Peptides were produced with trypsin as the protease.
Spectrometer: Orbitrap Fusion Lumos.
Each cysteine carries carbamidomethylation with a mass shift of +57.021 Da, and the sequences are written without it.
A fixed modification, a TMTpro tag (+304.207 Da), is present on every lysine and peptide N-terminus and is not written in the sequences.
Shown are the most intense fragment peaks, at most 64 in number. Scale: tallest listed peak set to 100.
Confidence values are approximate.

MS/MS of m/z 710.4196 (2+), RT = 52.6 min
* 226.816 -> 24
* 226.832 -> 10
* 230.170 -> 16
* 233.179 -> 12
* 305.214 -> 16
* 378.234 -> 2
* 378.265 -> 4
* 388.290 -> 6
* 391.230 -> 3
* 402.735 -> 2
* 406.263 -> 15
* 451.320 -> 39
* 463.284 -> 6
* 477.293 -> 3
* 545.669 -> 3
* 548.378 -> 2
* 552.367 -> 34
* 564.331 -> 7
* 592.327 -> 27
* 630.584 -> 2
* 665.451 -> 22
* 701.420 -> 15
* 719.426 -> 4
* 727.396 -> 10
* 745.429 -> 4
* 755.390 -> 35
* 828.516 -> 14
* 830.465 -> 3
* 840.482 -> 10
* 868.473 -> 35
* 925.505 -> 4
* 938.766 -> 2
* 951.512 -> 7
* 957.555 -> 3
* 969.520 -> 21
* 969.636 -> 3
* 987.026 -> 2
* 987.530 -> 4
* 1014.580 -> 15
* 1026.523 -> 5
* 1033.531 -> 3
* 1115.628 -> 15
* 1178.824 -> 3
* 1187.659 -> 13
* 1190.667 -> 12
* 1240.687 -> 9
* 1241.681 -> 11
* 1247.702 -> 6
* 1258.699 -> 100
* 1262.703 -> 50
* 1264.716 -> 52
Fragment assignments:
- 451.320: y1+ +K
- 552.367: y2+ +T
- 665.451: y3+ +L
- 828.516: y4+ +Y
- 957.555: y5+ +E
- 1014.580: y6+ +G
- 406.263: b1+ +T
- 463.284: b2+ +G
- 592.327: b3+ +E
- 755.390: b4+ +Y
- 868.473: b5+ +L
- 969.520: b6+ +T
- 951.512: b6-H2O+
- 378.265: a1+
- 564.331: a3+
- 727.396: a4+
- 840.482: a5+
- 701.420: precursor-H2O++
- 305.214: cleaved tag
Ranking: {"TGEYLTK": "near certain"}
Calculated monoisotopic mass: 1418.8266 Da | Intensity explained: 46% | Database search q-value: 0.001 | Residues whose order the peaks leave open: none